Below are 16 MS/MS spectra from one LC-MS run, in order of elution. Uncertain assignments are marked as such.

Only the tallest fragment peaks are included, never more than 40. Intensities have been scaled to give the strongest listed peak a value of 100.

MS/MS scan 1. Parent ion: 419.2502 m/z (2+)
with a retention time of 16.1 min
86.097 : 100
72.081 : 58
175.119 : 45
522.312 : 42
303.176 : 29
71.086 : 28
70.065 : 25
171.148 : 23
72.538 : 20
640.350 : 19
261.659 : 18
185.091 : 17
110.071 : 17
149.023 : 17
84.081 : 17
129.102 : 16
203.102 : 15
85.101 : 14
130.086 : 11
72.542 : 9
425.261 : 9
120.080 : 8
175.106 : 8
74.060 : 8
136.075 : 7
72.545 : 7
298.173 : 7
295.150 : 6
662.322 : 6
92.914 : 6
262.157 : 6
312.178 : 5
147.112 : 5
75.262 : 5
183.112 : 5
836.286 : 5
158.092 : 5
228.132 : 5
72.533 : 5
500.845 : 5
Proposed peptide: TTIPLHR
Chance of being right: 99%
Runners-up: none close
Marked peaks:
86.097 : 100 immonium L/I
72.081 : 58 none
175.119 : 45 y1
522.312 : 42 y4
303.176 : 29 none
71.086 : 28 none
70.065 : 25 immonium P
171.148 : 23 none
72.538 : 20 none
640.350 : 19 none
261.659 : 18 y4++
185.091 : 17 b2-H2O
110.071 : 17 immonium H
149.023 : 17 none
84.081 : 17 none
129.102 : 16 none
203.102 : 15 b2
85.101 : 14 none
130.086 : 11 none
72.542 : 9 none
425.261 : 9 y3
120.080 : 8 none
175.106 : 8 a2
74.060 : 8 a1
136.075 : 7 none
72.545 : 7 none
298.173 : 7 b3-H2O
295.150 : 6 y2-NH3
662.322 : 6 none
92.914 : 6 none
262.157 : 6 none
312.178 : 5 y2
147.112 : 5 none
75.262 : 5 none
183.112 : 5 none
836.286 : 5 none
158.092 : 5 y1-NH3
228.132 : 5 none
72.533 : 5 none
500.845 : 5 none

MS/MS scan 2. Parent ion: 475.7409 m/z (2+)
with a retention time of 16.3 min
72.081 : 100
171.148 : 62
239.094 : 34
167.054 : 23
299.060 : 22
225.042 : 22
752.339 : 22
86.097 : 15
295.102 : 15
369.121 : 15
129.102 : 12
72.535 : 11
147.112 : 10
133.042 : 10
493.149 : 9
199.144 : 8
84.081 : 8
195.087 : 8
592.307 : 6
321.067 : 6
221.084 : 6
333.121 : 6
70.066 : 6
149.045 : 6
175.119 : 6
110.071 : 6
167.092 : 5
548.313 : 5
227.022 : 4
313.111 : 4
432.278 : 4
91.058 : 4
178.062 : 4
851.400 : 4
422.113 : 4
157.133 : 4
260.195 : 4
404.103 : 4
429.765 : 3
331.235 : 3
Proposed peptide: VVC(+57.02)C(+57.02)TALK
Chance of being right: 99%
Runners-up: none close
Marked peaks:
72.081 : 100 immonium V
171.148 : 62 a2
239.094 : 34 none
167.054 : 23 none
299.060 : 22 none
225.042 : 22 none
752.339 : 22 y6
86.097 : 15 immonium L/I
295.102 : 15 none
369.121 : 15 none
129.102 : 12 y1-H2O
72.535 : 11 none
147.112 : 10 y1
133.042 : 10 immonium C(cam)
493.149 : 9 int C(+57.02)C(+57.02)TA
199.144 : 8 b2
84.081 : 8 immonium K-NH3
195.087 : 8 none
592.307 : 6 y5
321.067 : 6 int C(+57.02)C(+57.02)
221.084 : 6 none
333.121 : 6 int C(+57.02)TA
70.066 : 6 none
149.045 : 6 none
175.119 : 6 none
110.071 : 6 none
167.092 : 5 none
548.313 : 5 none
227.022 : 4 none
313.111 : 4 none
432.278 : 4 y4
91.058 : 4 none
178.062 : 4 none
851.400 : 4 y7
422.113 : 4 int C(+57.02)C(+57.02)T
157.133 : 4 none
260.195 : 4 y2
404.103 : 4 int C(+57.02)C(+57.02)T-H2O
429.765 : 3 none
331.235 : 3 y3

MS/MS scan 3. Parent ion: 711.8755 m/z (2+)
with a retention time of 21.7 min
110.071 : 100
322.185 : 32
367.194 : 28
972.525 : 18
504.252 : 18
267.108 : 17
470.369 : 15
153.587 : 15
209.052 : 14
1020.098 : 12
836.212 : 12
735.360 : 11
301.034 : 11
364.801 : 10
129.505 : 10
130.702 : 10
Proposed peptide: LAHEGAAVAVHYGK
Chance of being right: 90%
Runners-up: none close
Marked peaks:
110.071 : 100 immonium H
322.185 : 32 b3
367.194 : 28 y3
972.525 : 18 y10
504.252 : 18 y4
267.108 : 17 int HE
470.369 : 15 none
153.587 : 15 none
209.052 : 14 none
1020.098 : 12 none
836.212 : 12 none
735.360 : 11 none
301.034 : 11 none
364.801 : 10 none
129.505 : 10 none
130.702 : 10 none

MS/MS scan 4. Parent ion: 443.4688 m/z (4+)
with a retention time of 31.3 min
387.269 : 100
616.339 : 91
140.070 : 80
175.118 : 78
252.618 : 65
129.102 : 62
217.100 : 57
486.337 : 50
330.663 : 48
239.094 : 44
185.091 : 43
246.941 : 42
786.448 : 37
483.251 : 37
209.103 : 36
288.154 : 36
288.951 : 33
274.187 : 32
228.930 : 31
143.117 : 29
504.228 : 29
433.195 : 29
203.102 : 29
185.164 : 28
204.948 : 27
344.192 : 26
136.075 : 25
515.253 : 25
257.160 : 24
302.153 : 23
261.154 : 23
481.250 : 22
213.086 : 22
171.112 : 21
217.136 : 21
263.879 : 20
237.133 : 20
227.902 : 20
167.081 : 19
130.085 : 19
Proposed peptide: ETNQGLVHAYIHM(+15.99)GGK
Chance of being right: 60%
Runners-up: none close
Marked peaks:
387.269 : 100 none
616.339 : 91 none
140.070 : 80 none
175.118 : 78 none
252.618 : 65 none
129.102 : 62 y1-H2O
217.100 : 57 none
486.337 : 50 none
330.663 : 48 none
239.094 : 44 none
185.091 : 43 none
246.941 : 42 none
786.448 : 37 none
483.251 : 37 y9-CH4SO++
209.103 : 36 none
288.154 : 36 none
288.951 : 33 none
274.187 : 32 none
228.930 : 31 none
143.117 : 29 none
504.228 : 29 none
433.195 : 29 none
203.102 : 29 a2
185.164 : 28 none
204.948 : 27 none
344.192 : 26 y4-CH4SO
136.075 : 25 immonium Y
515.253 : 25 y9++
257.160 : 24 none
302.153 : 23 none
261.154 : 23 y3
481.250 : 22 y5-CH4SO
213.086 : 22 b2-H2O
171.112 : 21 none
217.136 : 21 none
263.879 : 20 none
237.133 : 20 none
227.902 : 20 none
167.081 : 19 none
130.085 : 19 y1-NH3
Further peaks fit a co-eluting peptide: HASHAVGAGSADGHSVDAPVLVR, 5+, precursor 442.83. Ions: y1 175.12, b2 209.10, y2 274.19, y3 387.27, b4 433.20, y4 486.34, b5 504.23

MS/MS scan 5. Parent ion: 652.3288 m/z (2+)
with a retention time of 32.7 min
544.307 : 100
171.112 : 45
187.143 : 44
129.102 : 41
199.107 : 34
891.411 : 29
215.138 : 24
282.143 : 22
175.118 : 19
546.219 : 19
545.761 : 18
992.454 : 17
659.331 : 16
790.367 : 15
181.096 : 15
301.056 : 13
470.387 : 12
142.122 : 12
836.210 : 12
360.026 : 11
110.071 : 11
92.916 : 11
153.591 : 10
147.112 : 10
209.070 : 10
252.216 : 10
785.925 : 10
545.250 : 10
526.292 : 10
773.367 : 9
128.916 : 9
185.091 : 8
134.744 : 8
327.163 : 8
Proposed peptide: ITPTTMDPTQAK
Chance of being right: 99%
Runners-up: none close
Marked peaks:
544.307 : 100 y5
171.112 : 45 int TP-CO
187.143 : 44 a2
129.102 : 41 y1-H2O
199.107 : 34 int TP
891.411 : 29 y8
215.138 : 24 b2
282.143 : 22 none
175.118 : 19 none
546.219 : 19 int PTTMD
545.761 : 18 none
992.454 : 17 y9
659.331 : 16 y6
790.367 : 15 y7
181.096 : 15 int TP-H2O
301.056 : 13 none
470.387 : 12 none
142.122 : 12 none
836.210 : 12 none
360.026 : 11 none
110.071 : 11 none
92.916 : 11 none
153.591 : 10 none
147.112 : 10 y1
209.070 : 10 none
252.216 : 10 none
785.925 : 10 none
545.250 : 10 none
526.292 : 10 y5-H2O
773.367 : 9 none
128.916 : 9 none
185.091 : 8 none
134.744 : 8 none
327.163 : 8 int PTQ

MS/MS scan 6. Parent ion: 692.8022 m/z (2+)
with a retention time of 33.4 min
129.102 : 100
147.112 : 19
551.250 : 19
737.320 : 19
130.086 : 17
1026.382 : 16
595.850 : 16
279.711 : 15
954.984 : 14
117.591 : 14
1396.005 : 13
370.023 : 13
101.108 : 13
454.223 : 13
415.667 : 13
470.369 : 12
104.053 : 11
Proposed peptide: KMVC(+57.02)EWGMSEK
Chance of being right: 90%
Runners-up: none close
Marked peaks:
129.102 : 100 y1-H2O
147.112 : 19 y1
551.250 : 19 y5
737.320 : 19 y6
130.086 : 17 y1-NH3
1026.382 : 16 y8
595.850 : 16 none
279.711 : 15 none
954.984 : 14 none
117.591 : 14 none
1396.005 : 13 none
370.023 : 13 none
101.108 : 13 a1
454.223 : 13 none
415.667 : 13 none
470.369 : 12 none
104.053 : 11 immonium M

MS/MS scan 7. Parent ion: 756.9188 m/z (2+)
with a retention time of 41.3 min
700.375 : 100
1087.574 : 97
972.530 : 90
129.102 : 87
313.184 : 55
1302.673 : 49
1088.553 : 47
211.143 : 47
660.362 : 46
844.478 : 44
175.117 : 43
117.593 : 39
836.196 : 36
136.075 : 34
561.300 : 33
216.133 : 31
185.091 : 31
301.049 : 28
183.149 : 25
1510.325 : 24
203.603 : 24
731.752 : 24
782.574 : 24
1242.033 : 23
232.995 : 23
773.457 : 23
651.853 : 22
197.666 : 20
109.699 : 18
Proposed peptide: IPSKDGAALVSEGIR
Chance of being right: 99%
Runners-up: none close
Marked peaks:
700.375 : 100 y14++
1087.574 : 97 y11
972.530 : 90 y10
129.102 : 87 none
313.184 : 55 int PSK
1302.673 : 49 y13
1088.553 : 47 none
211.143 : 47 b2
660.362 : 46 y6
844.478 : 44 y8
175.117 : 43 y1
117.593 : 39 none
836.196 : 36 none
136.075 : 34 none
561.300 : 33 y5
216.133 : 31 int SK
185.091 : 31 int PS
301.049 : 28 none
183.149 : 25 a2
1510.325 : 24 none
203.603 : 24 none
731.752 : 24 none
782.574 : 24 none
1242.033 : 23 none
232.995 : 23 none
773.457 : 23 y7
651.853 : 22 y13++
197.666 : 20 none
109.699 : 18 none

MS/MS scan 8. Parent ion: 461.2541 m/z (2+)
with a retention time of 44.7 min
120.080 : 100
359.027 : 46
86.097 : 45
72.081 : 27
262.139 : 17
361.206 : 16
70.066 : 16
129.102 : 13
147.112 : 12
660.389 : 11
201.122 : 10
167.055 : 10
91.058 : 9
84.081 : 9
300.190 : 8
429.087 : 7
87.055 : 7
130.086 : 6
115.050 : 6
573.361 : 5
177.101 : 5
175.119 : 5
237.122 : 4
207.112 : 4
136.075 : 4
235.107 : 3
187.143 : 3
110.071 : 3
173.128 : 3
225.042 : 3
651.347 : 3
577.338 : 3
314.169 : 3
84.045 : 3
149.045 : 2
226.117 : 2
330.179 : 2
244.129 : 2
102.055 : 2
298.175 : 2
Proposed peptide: GGFSLVVDK
Chance of being right: 99%
Runners-up: none close
Marked peaks:
120.080 : 100 immonium F
359.027 : 46 none
86.097 : 45 immonium L/I
72.081 : 27 immonium V
262.139 : 17 y2
361.206 : 16 y3
70.066 : 16 none
129.102 : 13 y1-H2O
147.112 : 12 y1
660.389 : 11 y6
201.122 : 10 int SL
167.055 : 10 none
91.058 : 9 none
84.081 : 9 immonium K-NH3
300.190 : 8 int SLV
429.087 : 7 none
87.055 : 7 a2
130.086 : 6 y1-NH3
115.050 : 6 b2
573.361 : 5 y5
177.101 : 5 none
175.119 : 5 none
237.122 : 4 none
207.112 : 4 int FS-CO
136.075 : 4 none
235.107 : 3 int FS
187.143 : 3 none
110.071 : 3 none
173.128 : 3 int SL-CO
225.042 : 3 none
651.347 : 3 none
577.338 : 3 none
314.169 : 3 int VVD
84.045 : 3 none
149.045 : 2 none
226.117 : 2 none
330.179 : 2 none
244.129 : 2 y2-H2O
102.055 : 2 none
298.175 : 2 none

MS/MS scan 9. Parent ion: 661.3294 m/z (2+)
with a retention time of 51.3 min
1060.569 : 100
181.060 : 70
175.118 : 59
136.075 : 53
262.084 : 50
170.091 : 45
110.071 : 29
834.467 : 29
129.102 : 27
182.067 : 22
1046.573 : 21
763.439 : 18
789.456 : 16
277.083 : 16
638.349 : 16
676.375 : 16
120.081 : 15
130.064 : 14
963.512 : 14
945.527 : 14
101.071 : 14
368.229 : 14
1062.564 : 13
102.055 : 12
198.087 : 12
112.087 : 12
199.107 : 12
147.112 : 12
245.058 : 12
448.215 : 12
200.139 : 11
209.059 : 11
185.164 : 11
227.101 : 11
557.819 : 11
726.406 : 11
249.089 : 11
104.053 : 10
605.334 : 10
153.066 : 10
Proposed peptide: NM(+15.99)PEAGYLALAR
Chance of being right: 90%
Runners-up: none close
Marked peaks:
1060.569 : 100 y10
181.060 : 70 none
175.118 : 59 y1
136.075 : 53 immonium Y
262.084 : 50 b2
170.091 : 45 none
110.071 : 29 none
834.467 : 29 y8
129.102 : 27 none
182.067 : 22 none
1046.573 : 21 none
763.439 : 18 y7
789.456 : 16 none
277.083 : 16 none
638.349 : 16 none
676.375 : 16 none
120.081 : 15 none
130.064 : 14 none
963.512 : 14 y9
945.527 : 14 y9-H2O
101.071 : 14 none
368.229 : 14 none
1062.564 : 13 none
102.055 : 12 immonium E
198.087 : 12 b2-CH4SO
112.087 : 12 immonium R-NH3
199.107 : 12 int PE-CO
147.112 : 12 none
245.058 : 12 b2-NH3
448.215 : 12 none
200.139 : 11 none
209.059 : 11 none
185.164 : 11 none
227.101 : 11 int PE
557.819 : 11 none
726.406 : 11 none
249.089 : 11 none
104.053 : 10 immonium M
605.334 : 10 none
153.066 : 10 none

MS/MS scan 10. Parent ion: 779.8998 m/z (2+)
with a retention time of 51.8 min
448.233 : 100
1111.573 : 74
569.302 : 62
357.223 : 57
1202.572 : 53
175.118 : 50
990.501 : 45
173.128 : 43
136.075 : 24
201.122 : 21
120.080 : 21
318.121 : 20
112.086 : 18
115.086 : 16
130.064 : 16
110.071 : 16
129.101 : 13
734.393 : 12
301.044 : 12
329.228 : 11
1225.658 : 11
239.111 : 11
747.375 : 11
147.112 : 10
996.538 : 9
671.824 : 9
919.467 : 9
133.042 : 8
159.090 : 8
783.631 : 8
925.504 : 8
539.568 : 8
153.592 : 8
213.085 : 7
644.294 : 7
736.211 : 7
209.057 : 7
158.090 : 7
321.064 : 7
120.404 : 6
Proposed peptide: SIRPDATAIADLC(+57.02)R
Chance of being right: 99%
Runners-up: none close
Marked peaks:
448.233 : 100 y3
1111.573 : 74 b11
569.302 : 62 b5
357.223 : 57 b3
1202.572 : 53 y11
175.118 : 50 y1
990.501 : 45 y9
173.128 : 43 a2
136.075 : 24 none
201.122 : 21 b2
120.080 : 21 none
318.121 : 20 y2-NH3
112.086 : 18 immonium R-NH3
115.086 : 16 none
130.064 : 16 none
110.071 : 16 none
129.101 : 13 none
734.393 : 12 none
301.044 : 12 none
329.228 : 11 a3
1225.658 : 11 none
239.111 : 11 none
747.375 : 11 y6
147.112 : 10 none
996.538 : 9 b10
671.824 : 9 none
919.467 : 9 y8
133.042 : 8 immonium C(cam)
159.090 : 8 none
783.631 : 8 none
925.504 : 8 b9
539.568 : 8 none
153.592 : 8 none
213.085 : 7 int PD
644.294 : 7 none
736.211 : 7 none
209.057 : 7 none
158.090 : 7 y1-NH3
321.064 : 7 none
120.404 : 6 none

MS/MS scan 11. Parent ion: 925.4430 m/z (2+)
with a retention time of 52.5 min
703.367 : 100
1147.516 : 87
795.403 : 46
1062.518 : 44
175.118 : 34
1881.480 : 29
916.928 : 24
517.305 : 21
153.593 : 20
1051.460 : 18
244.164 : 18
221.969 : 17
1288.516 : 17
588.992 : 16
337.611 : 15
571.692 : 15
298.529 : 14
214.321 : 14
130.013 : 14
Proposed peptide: MEGGLGSRPFDGEGLATR
Chance of being right: 90%
Runners-up: none close
Marked peaks:
703.367 : 100 y7
1147.516 : 87 b11
795.403 : 46 y16++
1062.518 : 44 y10
175.118 : 34 y1
1881.480 : 29 none
916.928 : 24 parent-NH3++
517.305 : 21 y5
153.593 : 20 none
1051.460 : 18 none
244.164 : 18 none
221.969 : 17 none
1288.516 : 17 none
588.992 : 16 none
337.611 : 15 none
571.692 : 15 none
298.529 : 14 none
214.321 : 14 none
130.013 : 14 none

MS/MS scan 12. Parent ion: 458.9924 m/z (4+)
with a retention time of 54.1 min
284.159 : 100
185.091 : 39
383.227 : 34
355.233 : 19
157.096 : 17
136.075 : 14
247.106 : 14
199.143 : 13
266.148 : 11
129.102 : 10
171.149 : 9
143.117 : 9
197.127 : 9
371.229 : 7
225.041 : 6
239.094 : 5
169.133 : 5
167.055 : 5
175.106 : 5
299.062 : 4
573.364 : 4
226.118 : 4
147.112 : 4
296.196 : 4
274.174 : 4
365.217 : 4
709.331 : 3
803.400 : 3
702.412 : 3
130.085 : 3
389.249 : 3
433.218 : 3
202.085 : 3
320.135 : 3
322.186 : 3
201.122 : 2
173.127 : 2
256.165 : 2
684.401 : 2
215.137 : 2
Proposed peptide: EYQAHLFEIELANKK
Chance of being right: 90%
Runners-up: none close
Marked peaks:
284.159 : 100 none
185.091 : 39 none
383.227 : 34 none
355.233 : 19 none
157.096 : 17 none
136.075 : 14 immonium Y
247.106 : 14 none
199.143 : 13 none
266.148 : 11 none
129.102 : 10 y1-H2O
171.149 : 9 none
143.117 : 9 none
197.127 : 9 none
371.229 : 7 none
225.041 : 6 none
239.094 : 5 none
169.133 : 5 none
167.055 : 5 none
175.106 : 5 none
299.062 : 4 none
573.364 : 4 y5
226.118 : 4 none
147.112 : 4 y1
296.196 : 4 none
274.174 : 4 none
365.217 : 4 none
709.331 : 3 none
803.400 : 3 none
702.412 : 3 y6
130.085 : 3 y1-NH3
389.249 : 3 y3
433.218 : 3 none
202.085 : 3 none
320.135 : 3 none
322.186 : 3 none
201.122 : 2 none
173.127 : 2 none
256.165 : 2 none
684.401 : 2 y6-H2O
215.137 : 2 none

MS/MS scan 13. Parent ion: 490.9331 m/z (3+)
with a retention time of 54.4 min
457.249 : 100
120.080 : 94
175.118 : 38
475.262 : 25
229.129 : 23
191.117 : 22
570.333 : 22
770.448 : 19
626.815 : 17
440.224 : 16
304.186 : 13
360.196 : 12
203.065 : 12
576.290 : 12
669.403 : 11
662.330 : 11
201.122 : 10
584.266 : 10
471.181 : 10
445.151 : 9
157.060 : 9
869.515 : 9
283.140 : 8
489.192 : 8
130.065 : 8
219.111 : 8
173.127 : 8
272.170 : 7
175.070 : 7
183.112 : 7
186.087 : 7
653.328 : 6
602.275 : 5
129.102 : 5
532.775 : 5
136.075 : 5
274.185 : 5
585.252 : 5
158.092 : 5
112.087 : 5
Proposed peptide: SDANTIVTVLPGQR
Chance of being right: 99%
Runners-up: none close
Marked peaks:
457.249 : 100 y4
120.080 : 94 none
175.118 : 38 y1
475.262 : 25 none
229.129 : 23 y4++
191.117 : 22 none
570.333 : 22 y5
770.448 : 19 y7
626.815 : 17 none
440.224 : 16 y4-NH3
304.186 : 13 none
360.196 : 12 y3
203.065 : 12 b2
576.290 : 12 none
669.403 : 11 y6
662.330 : 11 none
201.122 : 10 int VT
584.266 : 10 b6-H2O
471.181 : 10 b5-H2O
445.151 : 9 none
157.060 : 9 none
869.515 : 9 y8
283.140 : 8 int PGQ
489.192 : 8 b5
130.065 : 8 none
219.111 : 8 none
173.127 : 8 int VT-CO
272.170 : 7 none
175.070 : 7 a2
183.112 : 7 int VT-H2O
186.087 : 7 int AN
653.328 : 6 none
602.275 : 5 b6
129.102 : 5 none
532.775 : 5 none
136.075 : 5 none
274.185 : 5 none
585.252 : 5 b6-NH3
158.092 : 5 y1-NH3
112.087 : 5 immonium R-NH3

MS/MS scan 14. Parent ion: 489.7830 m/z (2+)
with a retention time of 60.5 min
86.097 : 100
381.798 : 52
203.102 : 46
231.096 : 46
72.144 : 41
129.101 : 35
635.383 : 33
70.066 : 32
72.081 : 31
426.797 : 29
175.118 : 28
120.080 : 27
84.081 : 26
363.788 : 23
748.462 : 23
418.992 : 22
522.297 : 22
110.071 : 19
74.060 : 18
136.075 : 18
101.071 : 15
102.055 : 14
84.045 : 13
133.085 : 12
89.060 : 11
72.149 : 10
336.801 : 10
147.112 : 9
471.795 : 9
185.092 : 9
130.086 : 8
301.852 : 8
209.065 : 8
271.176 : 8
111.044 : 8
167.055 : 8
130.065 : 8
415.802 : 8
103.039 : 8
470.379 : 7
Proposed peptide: TEILAYLR
Chance of being right: 99%
Runners-up: none close
Marked peaks:
86.097 : 100 immonium L/I
381.798 : 52 none
203.102 : 46 a2
231.096 : 46 b2
72.144 : 41 none
129.101 : 35 none
635.383 : 33 y5
70.066 : 32 none
72.081 : 31 none
426.797 : 29 none
175.118 : 28 y1
120.080 : 27 none
84.081 : 26 none
363.788 : 23 none
748.462 : 23 y6
418.992 : 22 none
522.297 : 22 y4
110.071 : 19 none
74.060 : 18 a1
136.075 : 18 immonium Y
101.071 : 15 none
102.055 : 14 immonium E
84.045 : 13 immonium E-H2O
133.085 : 12 none
89.060 : 11 none
72.149 : 10 none
336.801 : 10 none
147.112 : 9 none
471.795 : 9 none
185.092 : 9 none
130.086 : 8 none
301.852 : 8 none
209.065 : 8 none
271.176 : 8 y2-NH3
111.044 : 8 none
167.055 : 8 none
130.065 : 8 none
415.802 : 8 none
103.039 : 8 none
470.379 : 7 none

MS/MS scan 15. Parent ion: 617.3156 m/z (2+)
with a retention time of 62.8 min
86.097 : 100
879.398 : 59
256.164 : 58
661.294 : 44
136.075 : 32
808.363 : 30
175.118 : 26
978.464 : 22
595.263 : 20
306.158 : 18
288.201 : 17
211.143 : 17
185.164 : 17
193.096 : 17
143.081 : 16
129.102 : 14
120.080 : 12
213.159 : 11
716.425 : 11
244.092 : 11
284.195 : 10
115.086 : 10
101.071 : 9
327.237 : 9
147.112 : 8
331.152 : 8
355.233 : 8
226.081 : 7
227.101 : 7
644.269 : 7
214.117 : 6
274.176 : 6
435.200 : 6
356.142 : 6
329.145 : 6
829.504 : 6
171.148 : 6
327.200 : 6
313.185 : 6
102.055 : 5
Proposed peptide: AALVAFPEEMR
Chance of being right: 99%
Runners-up: none close
Marked peaks:
86.097 : 100 immonium L/I
879.398 : 59 y7
256.164 : 58 b3
661.294 : 44 y5
136.075 : 32 none
808.363 : 30 y6
175.118 : 26 y1
978.464 : 22 y8
595.263 : 20 none
306.158 : 18 y2
288.201 : 17 none
211.143 : 17 none
185.164 : 17 int LV-CO
193.096 : 17 none
143.081 : 16 b2
129.102 : 14 none
120.080 : 12 immonium F
213.159 : 11 int LV
716.425 : 11 none
244.092 : 11 none
284.195 : 10 int ALV
115.086 : 10 a2
101.071 : 9 none
327.237 : 9 a4
147.112 : 8 none
331.152 : 8 y5++
355.233 : 8 b4
226.081 : 7 none
227.101 : 7 int PE
644.269 : 7 y5-NH3
214.117 : 6 none
274.176 : 6 none
435.200 : 6 y3
356.142 : 6 int PEE
329.145 : 6 none
829.504 : 6 none
171.148 : 6 none
327.200 : 6 none
313.185 : 6 none
102.055 : 5 immonium E

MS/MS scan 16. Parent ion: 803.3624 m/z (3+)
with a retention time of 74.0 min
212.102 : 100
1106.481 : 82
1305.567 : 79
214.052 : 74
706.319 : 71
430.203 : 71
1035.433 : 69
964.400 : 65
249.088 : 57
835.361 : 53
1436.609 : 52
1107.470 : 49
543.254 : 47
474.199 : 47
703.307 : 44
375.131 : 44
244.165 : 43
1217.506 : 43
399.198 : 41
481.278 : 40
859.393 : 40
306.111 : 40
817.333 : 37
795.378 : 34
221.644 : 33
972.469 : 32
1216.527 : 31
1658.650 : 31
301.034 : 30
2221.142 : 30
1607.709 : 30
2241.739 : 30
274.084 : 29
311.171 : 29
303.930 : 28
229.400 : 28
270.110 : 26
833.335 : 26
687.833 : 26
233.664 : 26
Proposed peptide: TM(+15.99)GSVPNVGLMAQAAEEYGSHDK
Chance of being right: 99%
Runners-up: none close
Marked peaks:
212.102 : 100 int PN
1106.481 : 82 y10
1305.567 : 79 y12
214.052 : 74 none
706.319 : 71 y6
430.203 : 71 none
1035.433 : 69 y9
964.400 : 65 y8
249.088 : 57 b2
835.361 : 53 y7
1436.609 : 52 y13
1107.470 : 49 none
543.254 : 47 y5
474.199 : 47 b5-H2O
703.307 : 44 b7
375.131 : 44 b4-H2O
244.165 : 43 none
1217.506 : 43 y11-NH3
399.198 : 41 y3
481.278 : 40 int PNVGL
859.393 : 40 b9
306.111 : 40 b3
817.333 : 37 y7-H2O
795.378 : 34 none
221.644 : 33 none
972.469 : 32 b10
1216.527 : 31 y11-H2O
1658.650 : 31 none
301.034 : 30 none
2221.142 : 30 none
1607.709 : 30 none
2241.739 : 30 none
274.084 : 29 none
311.171 : 29 int VPN
303.930 : 28 none
229.400 : 28 none
270.110 : 26 none
833.335 : 26 none
687.833 : 26 none
233.664 : 26 none

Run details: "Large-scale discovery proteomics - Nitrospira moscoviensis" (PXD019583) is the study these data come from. Derived from Nitrospira moscoviensis. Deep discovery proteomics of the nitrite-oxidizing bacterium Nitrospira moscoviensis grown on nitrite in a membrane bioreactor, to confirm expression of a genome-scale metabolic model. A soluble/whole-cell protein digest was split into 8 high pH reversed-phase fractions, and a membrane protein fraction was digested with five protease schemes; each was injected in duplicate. Digestion: trypsin. Spectrometer: Q Exactive.